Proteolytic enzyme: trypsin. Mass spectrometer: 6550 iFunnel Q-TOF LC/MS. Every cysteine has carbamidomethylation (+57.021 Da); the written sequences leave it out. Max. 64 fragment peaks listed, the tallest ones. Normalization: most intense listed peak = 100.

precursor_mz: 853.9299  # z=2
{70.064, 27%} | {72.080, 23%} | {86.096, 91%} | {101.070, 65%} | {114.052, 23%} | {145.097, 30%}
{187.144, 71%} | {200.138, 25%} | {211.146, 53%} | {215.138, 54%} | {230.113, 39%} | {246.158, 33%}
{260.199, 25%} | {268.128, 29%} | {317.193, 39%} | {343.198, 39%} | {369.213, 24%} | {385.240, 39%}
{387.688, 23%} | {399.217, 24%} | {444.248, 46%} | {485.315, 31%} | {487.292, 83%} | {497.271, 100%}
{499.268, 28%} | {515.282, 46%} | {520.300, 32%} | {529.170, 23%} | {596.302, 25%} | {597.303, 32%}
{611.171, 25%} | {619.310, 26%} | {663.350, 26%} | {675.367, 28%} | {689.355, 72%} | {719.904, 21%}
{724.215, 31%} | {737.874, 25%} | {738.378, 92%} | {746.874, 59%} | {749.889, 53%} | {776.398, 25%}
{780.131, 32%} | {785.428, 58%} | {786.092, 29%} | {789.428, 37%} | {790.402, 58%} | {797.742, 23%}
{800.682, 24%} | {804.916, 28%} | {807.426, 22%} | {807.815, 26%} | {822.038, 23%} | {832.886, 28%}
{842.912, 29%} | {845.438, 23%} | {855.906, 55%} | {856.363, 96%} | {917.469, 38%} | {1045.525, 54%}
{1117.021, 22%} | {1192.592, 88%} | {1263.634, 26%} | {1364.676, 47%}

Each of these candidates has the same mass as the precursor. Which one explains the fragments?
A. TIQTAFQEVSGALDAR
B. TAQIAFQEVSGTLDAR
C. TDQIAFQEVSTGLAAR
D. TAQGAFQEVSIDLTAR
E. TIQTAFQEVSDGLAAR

E, i.e. TIQTAFQEVSDGLAAR.

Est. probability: 99%
Ions assigned: y2 (246.16), y3 (317.19), y5 (487.29), y7 (689.36), y9 (917.47), y10 (1045.53), y11 (1192.59), y12 (1263.63), y13 (1364.68), y14^2 (746.87), b2 (215.14), b3 (343.20), b4 (444.25), b5 (515.28), b7 (790.40), y14-18^2 (737.87), b5-18 (497.27), a2 (187.14), internal QT (230.11), imm(V) (72.08), imm(L/I) (86.10), imm(Q) (101.07)